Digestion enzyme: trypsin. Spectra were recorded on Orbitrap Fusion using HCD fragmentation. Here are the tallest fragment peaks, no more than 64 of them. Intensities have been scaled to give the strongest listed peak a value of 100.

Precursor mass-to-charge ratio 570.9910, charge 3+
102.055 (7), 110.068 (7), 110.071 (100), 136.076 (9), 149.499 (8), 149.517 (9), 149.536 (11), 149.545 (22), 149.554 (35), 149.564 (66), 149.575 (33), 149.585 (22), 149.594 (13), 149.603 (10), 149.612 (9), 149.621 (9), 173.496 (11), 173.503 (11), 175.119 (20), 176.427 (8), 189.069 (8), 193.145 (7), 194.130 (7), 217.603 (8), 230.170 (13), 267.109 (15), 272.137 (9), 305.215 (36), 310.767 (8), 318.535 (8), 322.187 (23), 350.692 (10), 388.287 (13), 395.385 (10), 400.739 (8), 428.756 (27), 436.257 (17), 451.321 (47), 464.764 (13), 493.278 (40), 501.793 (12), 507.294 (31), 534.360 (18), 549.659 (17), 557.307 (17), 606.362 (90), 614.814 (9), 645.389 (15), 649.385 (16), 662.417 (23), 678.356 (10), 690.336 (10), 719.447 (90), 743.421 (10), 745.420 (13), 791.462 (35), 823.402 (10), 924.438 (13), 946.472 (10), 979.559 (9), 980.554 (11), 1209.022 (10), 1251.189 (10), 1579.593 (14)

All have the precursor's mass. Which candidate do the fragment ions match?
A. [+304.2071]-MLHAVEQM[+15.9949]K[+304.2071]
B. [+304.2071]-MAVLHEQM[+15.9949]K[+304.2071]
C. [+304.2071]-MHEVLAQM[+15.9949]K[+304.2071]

Pick B, [+304.2071]-MAVLHEQM[+15.9949]K[+304.2071].

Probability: 99%
Ion assignments:
ion	m/z
E immonium	102.055
H immonium	110.071
tag ion	305.215
b5++	428.756
b1	436.257
y1	451.321
b6++	493.278
b2	507.294
y2-CH4SO	534.360
prec-CH4SO+++	549.659
b7++	557.307
b3	606.362
y3-CH4SO	662.417
b4	719.447
y4-CH4SO	791.462